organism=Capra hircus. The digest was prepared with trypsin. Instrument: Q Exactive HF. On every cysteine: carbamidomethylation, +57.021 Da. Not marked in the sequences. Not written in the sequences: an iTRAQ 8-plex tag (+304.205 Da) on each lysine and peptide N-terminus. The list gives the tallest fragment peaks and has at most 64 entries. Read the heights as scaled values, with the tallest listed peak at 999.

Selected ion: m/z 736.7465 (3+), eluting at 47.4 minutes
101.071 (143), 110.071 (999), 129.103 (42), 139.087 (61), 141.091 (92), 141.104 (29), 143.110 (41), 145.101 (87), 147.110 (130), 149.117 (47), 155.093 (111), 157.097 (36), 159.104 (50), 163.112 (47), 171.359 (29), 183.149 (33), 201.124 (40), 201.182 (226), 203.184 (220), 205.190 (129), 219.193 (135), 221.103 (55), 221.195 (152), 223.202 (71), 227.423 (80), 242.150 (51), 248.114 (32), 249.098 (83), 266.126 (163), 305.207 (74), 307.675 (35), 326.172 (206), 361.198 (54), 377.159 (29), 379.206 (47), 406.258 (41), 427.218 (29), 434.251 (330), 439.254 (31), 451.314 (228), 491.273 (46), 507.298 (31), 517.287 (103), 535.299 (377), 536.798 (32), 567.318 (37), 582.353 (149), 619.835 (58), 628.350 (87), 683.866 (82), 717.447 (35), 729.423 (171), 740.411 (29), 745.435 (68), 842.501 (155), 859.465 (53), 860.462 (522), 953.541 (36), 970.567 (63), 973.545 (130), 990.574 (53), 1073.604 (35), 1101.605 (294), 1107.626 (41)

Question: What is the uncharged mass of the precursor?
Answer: Neutral mass: 2207.218 Da; formula: (m/z − 1.00728) × 3.

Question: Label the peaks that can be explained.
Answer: 451.31 = y1 | 582.35 = y2 | 729.42 = y3 | 842.50 = y4 | 970.57 = y5 | 1107.63 = y6 | 434.25 = b1 | 535.30 = b2 | 745.44 = b4 | 860.46 = b5 | 973.55 = b6 | 1101.61 = b7 | 619.84 = b8++ | 683.87 = b9++ | 740.41 = b10++ | 953.54 = y5-NH3 | 517.29 = b2-H2O | 406.26 = a1 | 1073.60 = a7 | 242.15 = int(LQ) | 266.13 = int(QH) | 326.17 = int(PLD) | 379.21 = int(LQH) | 427.22 = int(TPLD) | 439.25 = int(PLDL) | 101.07 = immonium Q | 110.07 = immonium H

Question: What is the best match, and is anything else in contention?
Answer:
1) ETPLDLQHQLFMK (almost certain)

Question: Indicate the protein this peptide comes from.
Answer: Glycosyltransferase subfamily 4-like N-terminal domain-containing protein (A0A8C2PN32), residues 224 to 236 (shared; other genes: 4).